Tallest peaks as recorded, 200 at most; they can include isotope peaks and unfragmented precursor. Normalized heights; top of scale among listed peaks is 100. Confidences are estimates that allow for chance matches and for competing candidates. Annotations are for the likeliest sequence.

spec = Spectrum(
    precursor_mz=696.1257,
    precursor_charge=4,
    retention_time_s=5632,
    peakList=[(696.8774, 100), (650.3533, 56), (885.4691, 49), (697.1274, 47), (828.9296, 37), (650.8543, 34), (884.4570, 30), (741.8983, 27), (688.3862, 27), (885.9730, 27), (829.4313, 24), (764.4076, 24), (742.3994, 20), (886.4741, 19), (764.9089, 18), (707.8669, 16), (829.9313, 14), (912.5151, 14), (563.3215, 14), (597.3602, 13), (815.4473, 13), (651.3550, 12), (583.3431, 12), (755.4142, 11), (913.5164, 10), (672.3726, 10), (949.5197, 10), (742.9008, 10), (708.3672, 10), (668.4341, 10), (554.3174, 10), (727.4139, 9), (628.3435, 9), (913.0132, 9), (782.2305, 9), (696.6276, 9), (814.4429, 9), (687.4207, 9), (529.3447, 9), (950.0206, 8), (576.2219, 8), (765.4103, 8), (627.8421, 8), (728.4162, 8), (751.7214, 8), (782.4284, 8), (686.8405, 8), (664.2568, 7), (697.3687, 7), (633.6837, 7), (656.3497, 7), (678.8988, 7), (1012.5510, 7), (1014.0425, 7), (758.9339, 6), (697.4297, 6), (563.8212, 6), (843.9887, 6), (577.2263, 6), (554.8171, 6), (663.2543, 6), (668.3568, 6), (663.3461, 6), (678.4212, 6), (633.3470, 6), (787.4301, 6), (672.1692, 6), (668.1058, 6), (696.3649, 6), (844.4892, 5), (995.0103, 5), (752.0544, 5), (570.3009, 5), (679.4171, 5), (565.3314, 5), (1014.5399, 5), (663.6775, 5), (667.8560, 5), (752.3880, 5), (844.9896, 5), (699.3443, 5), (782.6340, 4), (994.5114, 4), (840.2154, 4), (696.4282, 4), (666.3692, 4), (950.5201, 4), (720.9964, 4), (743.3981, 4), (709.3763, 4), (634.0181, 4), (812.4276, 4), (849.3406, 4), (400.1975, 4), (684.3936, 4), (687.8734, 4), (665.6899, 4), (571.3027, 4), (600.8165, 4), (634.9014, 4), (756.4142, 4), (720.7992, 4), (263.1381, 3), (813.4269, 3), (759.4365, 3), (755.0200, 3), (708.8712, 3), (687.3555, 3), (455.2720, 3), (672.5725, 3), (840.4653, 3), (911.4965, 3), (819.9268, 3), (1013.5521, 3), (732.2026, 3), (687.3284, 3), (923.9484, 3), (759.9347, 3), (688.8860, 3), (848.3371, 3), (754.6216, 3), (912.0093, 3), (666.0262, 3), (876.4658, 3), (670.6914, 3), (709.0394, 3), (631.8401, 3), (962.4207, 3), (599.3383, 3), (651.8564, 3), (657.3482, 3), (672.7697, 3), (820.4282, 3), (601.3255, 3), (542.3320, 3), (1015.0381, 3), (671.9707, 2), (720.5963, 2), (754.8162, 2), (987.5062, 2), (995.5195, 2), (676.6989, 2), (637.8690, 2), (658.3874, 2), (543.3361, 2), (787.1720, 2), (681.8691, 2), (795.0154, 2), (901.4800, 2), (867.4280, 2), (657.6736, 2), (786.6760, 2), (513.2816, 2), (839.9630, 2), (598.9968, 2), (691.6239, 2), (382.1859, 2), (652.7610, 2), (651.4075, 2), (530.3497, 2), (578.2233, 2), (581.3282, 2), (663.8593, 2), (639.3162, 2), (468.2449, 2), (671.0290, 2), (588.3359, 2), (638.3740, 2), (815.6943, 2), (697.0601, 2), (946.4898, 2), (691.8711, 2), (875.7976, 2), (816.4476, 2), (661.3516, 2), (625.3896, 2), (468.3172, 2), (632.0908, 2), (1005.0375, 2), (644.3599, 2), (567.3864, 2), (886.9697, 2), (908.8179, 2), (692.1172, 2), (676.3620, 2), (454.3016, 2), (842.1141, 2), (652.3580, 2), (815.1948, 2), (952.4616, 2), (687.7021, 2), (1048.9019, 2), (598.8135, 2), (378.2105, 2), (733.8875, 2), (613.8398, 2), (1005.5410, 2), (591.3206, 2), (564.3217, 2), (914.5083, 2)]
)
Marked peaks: y11++ 650.3533, y15++ 885.4691, y14++ 828.9296, y11++ iso1 650.8543, b8 884.4570, b13++ 741.8983, y15++ iso1 885.9730, y14++ iso1 829.4313, y13++ 764.4076, b13++ iso1 742.3994, y15++ iso2 886.4741, y13++ iso1 764.9089, y12++ 707.8669, y14++ iso2 829.9313, b10++ 563.3215, y11++ iso2 651.3550, b7 755.4142, y16++ 949.5197, b13++ iso2 742.9008, y12++ iso1 708.3672, b10-H2O++ 554.3174, b11++ iso1 628.3435, y4 529.3447, y16++ iso1 950.0206, y13++ iso2 765.4103, b11++ 627.8421, b20+++ 751.7214, b14-H2O++ 782.4284, y16+++ iso1 633.6837, b6 656.3497, b9 1012.5510, y17++ 1014.0425, b10++ iso1 563.8212, b10-H2O++ iso1 554.8171, y16+++ 633.3470, y6 787.4301, b20+++ iso1 752.0544, y17++ iso1 1014.5399, b20+++ iso2 752.3880, y16++ iso2 950.5201, b13++ iso3 743.3981, y12++ iso3 709.3763, y16+++ iso2 634.0181, b18+++ 665.6899, y10++ 600.8165, b7 iso1 756.4142, y12++ iso2 708.8712, b4 455.2720, y14-H2O++ 819.9268, b9 iso1 1013.5521, b18+++ iso1 666.0262, y15-H2O++ 876.4658, y11++ iso3 651.8564, b6 iso1 657.3482, y14-H2O++ iso1 820.4282, y17++ iso2 1015.0381, y8 987.5062, y17+++ iso1 676.6989, y5 658.3874, b8-NH3 867.4280, b16+++ 598.9968, p-H2O++++ 691.6239, y4 iso1 530.3497, b6-NH3 639.3162, p-NH3++++ 691.8711, y23+++ 875.7976, y17-H2O++ 1005.0375, y15++ iso3 886.9697, p-NH3++++ iso1 692.1172, y17+++ 676.3620, b7++ 378.2105, y17-H2O++ iso1 1005.5410, b10++ iso2 564.3217
Rank 1: RGLQSNVEKLELDVGRAEEEIRQL
How sure: 99%
PTMs: none
Explained intensity: 50%
Bond coverage: 15 of 23
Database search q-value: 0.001
Protein's organism: Chlamydomonas reinhardtii
Measured neutral mass: 2780.474 Da
Residues the ladder does not order: G2-Q4, S5-N6, G15-R16, A17-E18, I21-L24

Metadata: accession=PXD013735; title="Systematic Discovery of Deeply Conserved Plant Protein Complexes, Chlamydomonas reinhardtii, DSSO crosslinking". Biological source: Chlamydomonas reinhardtii. Recorded for this sample: run type: fraction series; strain: UTEX 90; material: whole-cell native extract; treatment: DSSO crosslinking (0.5 mM, 1 hour); extract: size exclusion chromatography fraction of native extract; fraction: SEC fraction 19. Digest: chymotrypsin. Fragment spectra were generated by CID and measured on Orbitrap Fusion Lumos.